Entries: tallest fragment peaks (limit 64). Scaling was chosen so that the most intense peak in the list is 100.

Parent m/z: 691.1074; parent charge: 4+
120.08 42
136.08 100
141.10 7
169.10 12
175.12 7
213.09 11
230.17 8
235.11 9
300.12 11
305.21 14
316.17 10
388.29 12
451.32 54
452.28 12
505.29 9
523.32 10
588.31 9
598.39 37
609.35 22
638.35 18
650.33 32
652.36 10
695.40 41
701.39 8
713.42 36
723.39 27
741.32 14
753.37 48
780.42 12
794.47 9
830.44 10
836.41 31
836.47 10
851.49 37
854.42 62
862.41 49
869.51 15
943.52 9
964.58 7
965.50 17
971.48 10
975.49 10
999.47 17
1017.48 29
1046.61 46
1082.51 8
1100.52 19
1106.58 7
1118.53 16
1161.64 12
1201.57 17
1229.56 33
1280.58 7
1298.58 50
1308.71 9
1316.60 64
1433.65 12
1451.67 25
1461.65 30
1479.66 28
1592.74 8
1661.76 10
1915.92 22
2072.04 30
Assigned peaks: 175.12: y1; 609.35: y5; 723.39: y6; 836.47: y7; 1046.61: y9; 1161.64: y10; 1308.71: y11; 650.33: b3; 862.41: b5; 975.49: b6; 316.17: internal-PAF; 741.32: internal-PAFYFD; 120.08: imm. F; 136.08: imm. Y; 305.21: intact tag
Proposed peptide: [TMTpro]-TEDPDLPAFYFDPLINPISHR (confidence 99%)
Modified residues: a TMTpro tag on the N-terminus; Calculated monoisotopic mass: 2760.4084 Da; Precursor mass error: -2.8 ppm; Intensity explained: 29%; Bond coverage: 10 of 20; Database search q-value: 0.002; Taxon: Rattus norvegicus; Stretches of unproven order: T1-D3, P4-D5, P7-Y10, P13-L14, P17-H20

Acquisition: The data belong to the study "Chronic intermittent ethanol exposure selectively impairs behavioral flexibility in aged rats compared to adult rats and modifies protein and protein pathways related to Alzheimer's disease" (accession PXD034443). The sample derives from Rattus norvegicus. The sample: material: hippocampus; time: young adult (8 weeks old at start); tmt mix: ethanol gavage and water gavage rats; fraction: 24. Digest: trypsin. Data acquired on Q Exactive HF.